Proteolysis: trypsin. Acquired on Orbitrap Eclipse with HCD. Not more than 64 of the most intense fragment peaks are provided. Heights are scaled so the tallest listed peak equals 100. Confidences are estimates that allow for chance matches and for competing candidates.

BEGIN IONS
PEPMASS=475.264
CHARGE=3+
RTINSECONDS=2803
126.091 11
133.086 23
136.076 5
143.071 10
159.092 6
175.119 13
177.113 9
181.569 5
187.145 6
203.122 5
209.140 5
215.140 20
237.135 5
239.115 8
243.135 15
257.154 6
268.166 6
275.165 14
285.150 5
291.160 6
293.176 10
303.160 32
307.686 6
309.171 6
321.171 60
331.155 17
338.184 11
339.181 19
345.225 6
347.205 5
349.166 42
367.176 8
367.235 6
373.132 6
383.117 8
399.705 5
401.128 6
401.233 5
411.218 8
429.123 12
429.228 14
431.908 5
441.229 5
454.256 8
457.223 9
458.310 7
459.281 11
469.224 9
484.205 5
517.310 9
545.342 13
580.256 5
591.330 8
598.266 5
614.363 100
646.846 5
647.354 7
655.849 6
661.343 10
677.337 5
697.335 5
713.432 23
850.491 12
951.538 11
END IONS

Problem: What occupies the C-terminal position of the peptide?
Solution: Arginine, symbol R.

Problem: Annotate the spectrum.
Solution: 175.119: y1; 517.310: y5; 614.363: y6; 307.686: y6(2+); 713.432: y7; 850.491: y8; 951.538: y9; 591.330: y11(2+); 655.849: y12(2+); 243.135: b2; 646.846: y12-H2O(2+); 215.140: a2; 338.184: int. VTH; 469.224: int. MVTH; 647.354: y12-H2O(2+) isotope

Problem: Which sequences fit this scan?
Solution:
1. IEMVTHVPSALAR | firm

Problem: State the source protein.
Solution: GPI transamidase component GPI16 (GPI16, P38875), residues 262 to 274.

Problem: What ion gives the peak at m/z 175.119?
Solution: m/z 175.119 is due to y1, that is, the last residue (R), charge 1+.

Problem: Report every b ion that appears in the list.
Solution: b2.

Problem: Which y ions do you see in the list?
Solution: y1, y5, y6, y7, y8, y9, y11 and y12.